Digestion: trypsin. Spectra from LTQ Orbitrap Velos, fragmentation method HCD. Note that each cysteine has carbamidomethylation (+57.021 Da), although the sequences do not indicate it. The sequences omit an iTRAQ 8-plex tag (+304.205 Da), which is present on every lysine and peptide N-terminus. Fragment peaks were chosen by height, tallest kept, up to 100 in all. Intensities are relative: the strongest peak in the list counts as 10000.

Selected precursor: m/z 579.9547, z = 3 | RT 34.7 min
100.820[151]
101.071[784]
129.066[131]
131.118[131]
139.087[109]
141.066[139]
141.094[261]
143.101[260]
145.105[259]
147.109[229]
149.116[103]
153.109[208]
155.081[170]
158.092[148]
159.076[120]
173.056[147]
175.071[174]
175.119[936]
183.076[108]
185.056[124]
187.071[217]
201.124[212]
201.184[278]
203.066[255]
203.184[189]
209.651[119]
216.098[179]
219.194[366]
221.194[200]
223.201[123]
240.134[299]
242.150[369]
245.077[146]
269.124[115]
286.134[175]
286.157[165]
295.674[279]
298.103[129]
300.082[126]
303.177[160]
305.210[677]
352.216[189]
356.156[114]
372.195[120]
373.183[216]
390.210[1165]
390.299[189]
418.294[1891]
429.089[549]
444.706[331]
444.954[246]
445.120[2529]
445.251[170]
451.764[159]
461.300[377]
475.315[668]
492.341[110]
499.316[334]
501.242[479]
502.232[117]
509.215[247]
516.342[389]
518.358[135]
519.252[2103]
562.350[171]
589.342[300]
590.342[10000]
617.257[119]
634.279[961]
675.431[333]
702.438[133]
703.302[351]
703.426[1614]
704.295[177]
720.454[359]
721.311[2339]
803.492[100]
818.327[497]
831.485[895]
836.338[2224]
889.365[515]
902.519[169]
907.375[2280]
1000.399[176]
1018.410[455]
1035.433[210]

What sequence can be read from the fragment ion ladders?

The precursor, m/z 579.9547 with charge state 3+, has neutral mass 1736.842 Da.

The y ions, taken from the C-terminus, build up from water plus a proton (19.018):
y1 175.119: +156.101 = R
y2 303.177: +128.058 = Q
y3 390.210: +87.033 = S
y4 519.252: +129.042 = E
y5 634.279: +115.027 = D
y6 721.311: +87.032 = S
y7 836.338: +115.027 = D
y8 907.375: +71.037 = A
y9 1035.433: +128.058 = Q
Step from the last y ion to MH+: 702.42 = an unassigned stretch

The b series is read from the N-terminus and starts from a proton (1.007):
b1 418.294: +417.287 = L/I with the terminal +304.21
b2 475.315: +57.021 = G
b3 590.342: +115.027 = D
b4 703.426: +113.084 = L/I
b5 831.485: +128.059 = Q
b6 902.519: +71.034 = A

LGDLQADSDESQR is the matched peptide, and its calculated mass is 1736.848 Da. Note that the steps do not separate L from I.

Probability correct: 99%
Fragment matches: 101.071 [Q immonium], 158.092 [y1-NH3], 159.076 [int. AD-CO], 173.056 [int. GD], 175.071 [int. DS-CO], 175.119 [y1], 185.056 [int. DS-H2O], 187.071 [int. AD], 203.066 [int. DS], 216.098 [int. SQ], 242.150 [int. LQ], 245.077 [int. DE], 286.134 [int. GDL], 303.177 [y2], 305.210 [tag ion], 372.195 [y3-H2O], 373.183 [y3-NH3], 390.210 [y3], 390.299 [a1], 418.294 [b1], 475.315 [b2], 501.242 [y4-H2O], 509.215 [y9-H2O²⁺], 519.252 [y4], 562.350 [a3], 590.342 [b3], 617.257 [y5-NH3], 634.279 [y5], 675.431 [a4], 703.302 [y6-H2O], 703.426 [b4], 704.295 [y6-H2O isotope], 721.311 [y6], 803.492 [a5], 818.327 [y7-H2O], 831.485 [b5], 836.338 [y7], 889.365 [y8-H2O], 902.519 [b6], 907.375 [y8], 1018.410 [y9-NH3], 1035.433 [y9]